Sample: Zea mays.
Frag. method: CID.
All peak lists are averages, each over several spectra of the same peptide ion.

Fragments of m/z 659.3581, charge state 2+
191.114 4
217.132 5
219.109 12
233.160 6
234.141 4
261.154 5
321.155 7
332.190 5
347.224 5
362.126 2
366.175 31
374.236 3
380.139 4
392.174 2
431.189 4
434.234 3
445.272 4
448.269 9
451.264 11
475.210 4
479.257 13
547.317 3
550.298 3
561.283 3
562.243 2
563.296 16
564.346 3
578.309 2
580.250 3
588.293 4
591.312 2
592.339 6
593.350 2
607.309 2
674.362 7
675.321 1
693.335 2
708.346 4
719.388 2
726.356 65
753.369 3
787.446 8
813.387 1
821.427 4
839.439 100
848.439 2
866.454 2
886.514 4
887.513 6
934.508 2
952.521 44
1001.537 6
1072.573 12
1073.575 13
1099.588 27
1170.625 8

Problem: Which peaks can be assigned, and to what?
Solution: 191.114 is a2, 219.109 is b2, 233.160 is int(FI-CO), 234.141 is y2, 261.154 is int(FI), 332.190 is int(AFI), 347.224 is y3, 362.126 is int(YDT-H2O), 366.175 is b3, 374.236 is int(FIL), 380.139 is int(YDT), 392.174 is int(LYD), 445.272 is int(AFIL), 448.269 is y4, 451.264 is a4, 479.257 is b4, 550.298 is y9(2+), 563.296 is y5, 564.346 is a5, 592.339 is b5, 593.350 is b5 13C, 708.346 is y6-H2O, 726.356 is y6, 821.427 is y7-H2O, 839.439 is y7, 934.508 is y8-H2O, 952.521 is y8, 1099.588 is y9, 1170.625 is y10

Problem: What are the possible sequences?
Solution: FAFILYDTLSK
Conf.: 0.99

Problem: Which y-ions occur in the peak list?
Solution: y2, y3, y4, y5, y6, y7, y8, y9 and y10.